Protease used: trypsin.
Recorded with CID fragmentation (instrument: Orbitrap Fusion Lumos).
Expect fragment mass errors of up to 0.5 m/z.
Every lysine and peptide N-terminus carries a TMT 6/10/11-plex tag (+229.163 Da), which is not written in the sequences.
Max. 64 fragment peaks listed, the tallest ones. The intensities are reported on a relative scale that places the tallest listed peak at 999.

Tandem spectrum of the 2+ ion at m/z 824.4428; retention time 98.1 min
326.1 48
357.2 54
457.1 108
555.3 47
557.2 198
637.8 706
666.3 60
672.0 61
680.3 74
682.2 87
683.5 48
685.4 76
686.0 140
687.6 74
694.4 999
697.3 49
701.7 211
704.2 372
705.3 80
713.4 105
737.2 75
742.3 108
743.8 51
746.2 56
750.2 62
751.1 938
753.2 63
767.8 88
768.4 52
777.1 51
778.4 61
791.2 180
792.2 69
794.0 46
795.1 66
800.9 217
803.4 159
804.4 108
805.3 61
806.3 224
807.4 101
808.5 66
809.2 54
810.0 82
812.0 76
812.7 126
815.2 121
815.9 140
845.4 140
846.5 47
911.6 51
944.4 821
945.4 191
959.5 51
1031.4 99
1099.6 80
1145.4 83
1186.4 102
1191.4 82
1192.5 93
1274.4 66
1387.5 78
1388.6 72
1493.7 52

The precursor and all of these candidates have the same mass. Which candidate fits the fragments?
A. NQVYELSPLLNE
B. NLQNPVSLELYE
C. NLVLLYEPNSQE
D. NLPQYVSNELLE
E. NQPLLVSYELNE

The answer is NLPQYVSNELLE, option D.

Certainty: 0.99
Peak assignments: 944.4 [b6], 704.2 [y6], 945.4 [b6 13C], 803.4 [y7], 845.4 [b5], 815.2 [precursor-18^2], 457.1 [b2], 1031.4 [b7], 682.2 [b4], 1145.4 [b8], 1191.4 [y10], 705.3 [y6 13C], 1387.5 [b10], 1388.6 [b10 13C], 1274.4 [b9], 846.5 [b5 13C]